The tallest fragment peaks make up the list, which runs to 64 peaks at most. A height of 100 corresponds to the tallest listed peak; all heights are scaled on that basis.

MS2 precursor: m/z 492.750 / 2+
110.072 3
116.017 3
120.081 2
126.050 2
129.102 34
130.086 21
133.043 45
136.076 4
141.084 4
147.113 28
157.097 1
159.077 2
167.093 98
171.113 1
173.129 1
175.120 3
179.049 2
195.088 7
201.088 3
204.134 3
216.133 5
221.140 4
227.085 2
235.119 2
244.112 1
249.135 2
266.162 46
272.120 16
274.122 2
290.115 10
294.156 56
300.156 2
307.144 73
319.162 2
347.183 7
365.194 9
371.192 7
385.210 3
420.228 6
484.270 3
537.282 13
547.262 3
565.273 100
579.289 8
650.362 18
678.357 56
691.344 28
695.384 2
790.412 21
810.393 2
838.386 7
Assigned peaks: 147.113 is y1 +K, 307.144 is y2 +C[+57.0215], 420.228 is y3 +I, 691.344 is y6 +AEA, 790.412 is y7 +V, 294.156 is b2 +H[+57.0215]V, 365.194 is b3 +A, 565.273 is b5 +EA, 678.357 is b6 +I, 838.386 is b7 +C[+57.0215], 129.102 is y1-H2O, 130.086 is y1-NH3, 290.115 is y2-NH3, 347.183 is b3-H2O, 547.262 is b5-H2O, 167.093 is a1, 266.162 is a2, 537.282 is a5, 650.362 is a6, 810.393 is a7, 171.113 is int. VA, 201.088 is int. AE, 274.122 is int. IC[+57.0215], 300.156 is int. VAE, 371.192 is int. VAEA, 385.210 is int. AEAI, 110.072 is imm. H, 133.043 is imm. C(cam)
Possible identities:
1. H[+57.0215]VAEAIC[+57.0215]K	tentative
2. [+57.0215]-HVAEAIC[+57.0215]K	doubtful
Positional isomers that this scan does not fully resolve.
Neutral mass: 983.485 Da

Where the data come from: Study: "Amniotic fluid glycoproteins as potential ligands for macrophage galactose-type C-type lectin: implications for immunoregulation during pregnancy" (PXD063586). The analysed material came from Homo sapiens. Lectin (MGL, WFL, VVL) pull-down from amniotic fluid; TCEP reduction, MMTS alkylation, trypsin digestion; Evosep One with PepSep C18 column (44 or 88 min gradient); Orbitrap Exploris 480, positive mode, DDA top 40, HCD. The proteins underwent trypsin digestion. Instrument: Orbitrap Exploris 480.